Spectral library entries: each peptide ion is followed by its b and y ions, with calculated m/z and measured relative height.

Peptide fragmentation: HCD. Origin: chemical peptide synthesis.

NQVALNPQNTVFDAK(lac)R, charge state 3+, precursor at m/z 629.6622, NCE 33
175.119   15 <y1>
243.109   55 <b2>
342.177   30 <b3>
354.687   3 <y5^2>
375.235   3 <y2>
413.214   21 <b4>
446.272   35 <y3>
526.298   9 <b5>
561.299   21 <y4>
624.323   13 <y10^2>
640.341   14 <b6>
708.367   100 <y5>
737.394   2 <b7>
807.436   37 <y6>
865.453   3 <b8>
908.484   26 <y7>
1022.527   49 <y8>
1080.543   1 <b10>
1150.585   3 <y9>
1247.638   9 <y10>
1361.681   2 <y11>

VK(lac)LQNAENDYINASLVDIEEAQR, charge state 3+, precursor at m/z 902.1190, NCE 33
175.119   97 <y1>
300.192   41 <b2>
303.178   10 <y2>
374.215   17 <y3>
413.276   18 <b3>
503.257   27 <y4>
541.334   13 <b4>
542.767   29 <b9^2>
632.300   30 <y5>
726.414   13 <b6>
745.384   100 <y6>
860.411   77 <y7>
959.479   75 <y8>
1072.563   52 <y9>
1084.527   55 <b9>
1159.595   52 <y10>
1230.632   18 <y11>
1247.590   32 <b10>
1344.675   53 <y12>

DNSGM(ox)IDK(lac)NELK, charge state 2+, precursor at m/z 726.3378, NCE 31
147.113   80 <y1>
230.077   93 <b2>
260.197   17 <y2>
317.109   24 <b3>
374.131   13 <b4>
466.258   10 <y7^2>
503.282   32 <y4>
521.166   16 <b5>
539.776   10 <y8^2>
568.287   3 <y9^2>
611.803   4 <y10^2>
634.250   16 <b6>
668.824   5 <y11^2>
703.398   35 <y5>
749.277   3 <b7>
818.425   100 <y6>
931.509   68 <y7>
1078.545   1 <y8>
1135.566   25 <y9>
1222.598   13 <y10>

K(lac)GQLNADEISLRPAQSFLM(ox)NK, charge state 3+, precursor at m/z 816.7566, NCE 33
147.113   12 <y1>
258.145   100 <b2>
261.156   26 <y2>
386.203   79 <b3>
408.191   12 <y3>
442.221   6 <y7^2>
499.287   15 <b4>
521.264   5 <b9^2>
521.275   5 <y4>
668.344   6 <y5>
684.367   3 <b6>
704.374   14 <y12^2>
760.916   8 <y13^2>
799.394   4 <b7>
825.438   6 <y14^2>
882.951   21 <y15^2>
883.434   17 <y7>
918.470   18 <y16^2>
975.491   33 <y17^2>
1032.033   21 <y18^2>
1051.524   9 <y9>
1096.062   4 <y19^2>
1124.573   14 <y20^2>
1320.709   4 <y11>
1407.741   6 <y12>